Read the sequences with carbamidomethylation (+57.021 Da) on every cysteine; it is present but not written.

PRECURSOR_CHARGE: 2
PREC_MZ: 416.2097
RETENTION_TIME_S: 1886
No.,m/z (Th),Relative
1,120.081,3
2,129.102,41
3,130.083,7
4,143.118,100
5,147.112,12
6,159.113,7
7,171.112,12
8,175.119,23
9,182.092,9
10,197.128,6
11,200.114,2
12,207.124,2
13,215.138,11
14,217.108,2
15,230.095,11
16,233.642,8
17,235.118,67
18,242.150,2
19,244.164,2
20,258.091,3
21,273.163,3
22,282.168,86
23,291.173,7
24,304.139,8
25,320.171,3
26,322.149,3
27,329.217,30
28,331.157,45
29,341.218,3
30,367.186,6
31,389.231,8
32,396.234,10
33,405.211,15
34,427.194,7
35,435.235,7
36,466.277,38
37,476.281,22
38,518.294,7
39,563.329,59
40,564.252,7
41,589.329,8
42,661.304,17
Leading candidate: GLPHS(ph)IK, very strong
Modified residues: phosphorylation on S5; Monoisotopic mass: 830.4052 Da; Matched intensity: 73%; Backbone bonds with an ion: 4 of 6; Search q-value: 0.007; Protein match: RNA-binding protein 39 (RBM39, Q14498); Protein's organism: Homo sapiens; Measured neutral mass: 830.405 Da; Peptide ends: one end was not made by the enzyme
Ion assignments:
143.118 → a2
282.168 → y5-H3PO4++
235.118 → internal PH
563.329 → y5-H3PO4
331.157 → y5++
129.102 → y1-H2O
466.277 → y4-H3PO4
329.217 → y3-H3PO4
661.304 → y5
147.112 → y1
171.112 → b2
233.642 → y4-H3PO4++
427.194 → y3
564.252 → y4
322.149 → y5-H2O++
207.124 → internal PH-CO

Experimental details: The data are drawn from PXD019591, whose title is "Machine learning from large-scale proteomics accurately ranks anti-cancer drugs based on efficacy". The sample derives from Homo sapiens. Protease: trypsin. Which instrument? Q Exactive Plus.